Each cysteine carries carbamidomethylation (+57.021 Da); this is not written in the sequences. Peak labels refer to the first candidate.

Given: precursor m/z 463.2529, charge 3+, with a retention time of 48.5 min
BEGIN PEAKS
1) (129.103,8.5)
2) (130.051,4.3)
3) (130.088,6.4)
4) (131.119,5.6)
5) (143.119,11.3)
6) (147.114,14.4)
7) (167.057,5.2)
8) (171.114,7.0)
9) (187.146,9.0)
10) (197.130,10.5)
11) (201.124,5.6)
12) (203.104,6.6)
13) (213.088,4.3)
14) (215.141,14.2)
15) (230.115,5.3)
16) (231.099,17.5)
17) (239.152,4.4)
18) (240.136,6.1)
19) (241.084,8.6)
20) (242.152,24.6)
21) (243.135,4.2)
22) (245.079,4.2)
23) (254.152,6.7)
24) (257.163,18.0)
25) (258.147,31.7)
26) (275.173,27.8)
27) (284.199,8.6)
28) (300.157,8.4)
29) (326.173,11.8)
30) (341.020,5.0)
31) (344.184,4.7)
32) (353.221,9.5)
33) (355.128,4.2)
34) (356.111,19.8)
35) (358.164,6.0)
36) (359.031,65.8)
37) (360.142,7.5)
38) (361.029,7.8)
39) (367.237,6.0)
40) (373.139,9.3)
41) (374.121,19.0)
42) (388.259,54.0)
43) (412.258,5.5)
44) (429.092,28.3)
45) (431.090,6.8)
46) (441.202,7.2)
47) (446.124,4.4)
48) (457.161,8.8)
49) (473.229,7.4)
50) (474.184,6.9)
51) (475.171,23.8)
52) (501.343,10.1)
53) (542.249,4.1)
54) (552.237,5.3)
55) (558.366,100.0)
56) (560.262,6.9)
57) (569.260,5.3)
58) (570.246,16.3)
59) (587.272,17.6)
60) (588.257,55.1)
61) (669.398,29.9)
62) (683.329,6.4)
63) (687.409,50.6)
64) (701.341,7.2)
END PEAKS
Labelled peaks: 129.103 y1-H2O; 130.088 y1-NH3; 143.119 internal GI-CO; 147.114 y1; 171.114 internal GI; 187.146 a2; 197.130 b2-H2O; 203.104 internal TQ(+0.98)-CO; 213.088 internal TQ(+0.98)-H2O; 215.141 b2; 231.099 internal TQ(+0.98); 242.152 internal LQ; 243.135 internal IE; 245.079 internal ED; 257.163 y2-H2O; 258.147 y2-NH3; 275.173 y2; 284.199 internal GIL; 300.157 internal IEG; 326.173 b3-H2O; 344.184 b3; 356.111 internal Q(+0.98)ED-H2O; 358.164 internal EDI; 360.142 internal TQ(+0.98)E; 374.121 internal Q(+0.98)ED; 388.259 y3; 412.258 internal GILQ; 473.229 b4; 475.171 internal TQ(+0.98)ED; 501.343 y4; 558.366 y5; 560.262 a5; 570.246 b5-H2O; 588.257 b5; 669.398 y6-H2O; 683.329 b6-H2O; 687.409 y6; 701.341 b6
ID: ITQ(+0.98)EDIEGILQK
Estimated confidence: very strong, 99%
Mods: deamidation on Q3
Molecular formula: C60H102N14O23
Monoisotopic mass: 1386.7242 Da
Mass error: +9.1 ppm
Intensity explained: 73%
Backbone bonds with an ion: 10 of 11
Species: Homo sapiens
Observed mass: 1386.737 Da
Residues whose order the peaks leave open: I1-T2

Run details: The sample was taken from Homo sapiens. Peptides were produced with trypsin as the protease. Peptides were fragmented with HCD.